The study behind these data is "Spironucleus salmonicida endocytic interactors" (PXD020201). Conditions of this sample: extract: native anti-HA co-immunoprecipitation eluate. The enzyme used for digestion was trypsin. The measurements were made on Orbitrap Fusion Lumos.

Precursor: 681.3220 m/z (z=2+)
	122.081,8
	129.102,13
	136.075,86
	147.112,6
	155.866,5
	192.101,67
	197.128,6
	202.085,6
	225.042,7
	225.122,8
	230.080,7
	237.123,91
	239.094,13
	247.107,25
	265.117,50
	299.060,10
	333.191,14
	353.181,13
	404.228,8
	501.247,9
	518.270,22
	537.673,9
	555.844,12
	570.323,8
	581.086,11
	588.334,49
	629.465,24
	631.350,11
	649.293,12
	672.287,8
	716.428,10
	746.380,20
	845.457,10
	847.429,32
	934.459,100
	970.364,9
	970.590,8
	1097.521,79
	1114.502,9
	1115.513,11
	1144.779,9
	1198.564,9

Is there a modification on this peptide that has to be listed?
No modification to report.

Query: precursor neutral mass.
It is 1360.629 Da, since (m/z − 1.00728) × 2 gives that value.

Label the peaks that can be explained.
y1 +K 147.112 | y2 +W 333.191 | y3 +A 404.228 | y4 +N 518.270 | y5 +L 631.350 | y6 +D 746.380 | y7 +T 847.429 | y8 +S 934.459 | y9 +Y 1097.521 | y10 +T 1198.564 | b2 +YT 265.117 | y1-H2O 129.102 | y4-NH3 501.247 | b2-H2O 247.107 | a2 237.123 | imm(Y) 136.075

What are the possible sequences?
YTYSTDLNAWK 99%

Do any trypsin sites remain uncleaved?
No.